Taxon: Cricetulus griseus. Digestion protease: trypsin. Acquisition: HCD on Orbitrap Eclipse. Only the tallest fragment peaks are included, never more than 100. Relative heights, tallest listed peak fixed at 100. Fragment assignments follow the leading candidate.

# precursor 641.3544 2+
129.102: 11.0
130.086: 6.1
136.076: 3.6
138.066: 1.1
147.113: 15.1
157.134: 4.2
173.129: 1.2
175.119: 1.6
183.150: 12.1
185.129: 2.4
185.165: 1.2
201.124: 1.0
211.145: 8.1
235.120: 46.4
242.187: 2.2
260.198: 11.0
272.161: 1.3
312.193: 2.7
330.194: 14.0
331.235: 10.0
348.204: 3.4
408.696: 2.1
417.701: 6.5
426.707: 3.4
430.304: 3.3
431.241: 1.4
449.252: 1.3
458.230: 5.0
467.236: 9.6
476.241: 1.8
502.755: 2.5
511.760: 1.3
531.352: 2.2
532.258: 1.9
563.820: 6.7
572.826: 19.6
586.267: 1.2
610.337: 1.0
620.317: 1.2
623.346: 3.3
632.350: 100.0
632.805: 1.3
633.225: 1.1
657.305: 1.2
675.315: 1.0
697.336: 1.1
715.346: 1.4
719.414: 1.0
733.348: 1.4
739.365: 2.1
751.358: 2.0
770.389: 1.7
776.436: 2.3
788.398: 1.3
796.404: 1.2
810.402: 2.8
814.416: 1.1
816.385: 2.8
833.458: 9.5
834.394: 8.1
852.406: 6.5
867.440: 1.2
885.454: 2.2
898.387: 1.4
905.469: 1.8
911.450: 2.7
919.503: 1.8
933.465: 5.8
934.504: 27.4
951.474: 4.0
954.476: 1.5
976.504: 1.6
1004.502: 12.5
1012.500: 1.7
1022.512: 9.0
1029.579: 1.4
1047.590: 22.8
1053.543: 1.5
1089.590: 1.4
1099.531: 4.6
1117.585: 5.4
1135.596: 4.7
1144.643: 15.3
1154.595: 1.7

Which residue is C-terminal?
It is lysine (K).

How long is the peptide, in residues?
It has 13 residues.

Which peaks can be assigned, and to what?
147.113 y1 +K
260.198 y2 +L
331.235 y3 +A
430.304 y4 +V
531.352 y5 +T
719.414 y7 +GM
776.436 y8 +G
833.458 y9 +G
934.504 y10 +T
1047.590 y11 +L
1144.643 y12 +P
572.826 y12^2
235.120 b2 +HP
348.204 b3 +L
449.252 b4 +T
620.317 b7 +GGG
751.358 b8 +M
852.406 b9 +T
426.707 b9^2
951.474 b10 +V
476.241 b10^2
1022.512 b11 +A
511.760 b11^2
1135.596 b12 +L
129.102 y1-H2O
130.086 y1-NH3
242.187 y2-H2O
1029.579 y11-H2O
563.820 y12-H2O^2
330.194 b3-H2O
431.241 b4-H2O
733.348 b8-H2O
834.394 b9-H2O
417.701 b9-H2O^2
933.465 b10-H2O
467.236 b10-H2O^2
1004.502 b11-H2O
502.755 b11-H2O^2
1117.585 b12-H2O
632.350 p-H2O^2
157.134 int(AL-CO)
173.129 int(TV-CO)
183.150 int(PL-CO)
185.129 int(AL)
201.124 int(TV)
211.145 int(PL)
272.161 int(LTG)
312.193 int(PLT)

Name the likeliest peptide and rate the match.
{"HPLTGGGMTVALK": 0.99}

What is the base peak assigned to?
The peak at m/z 632.350 is p-H2O^2: the whole peptide after loss of water.

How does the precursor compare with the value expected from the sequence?
The error is +2.5 ppm, given a calculated m/z of 641.3528.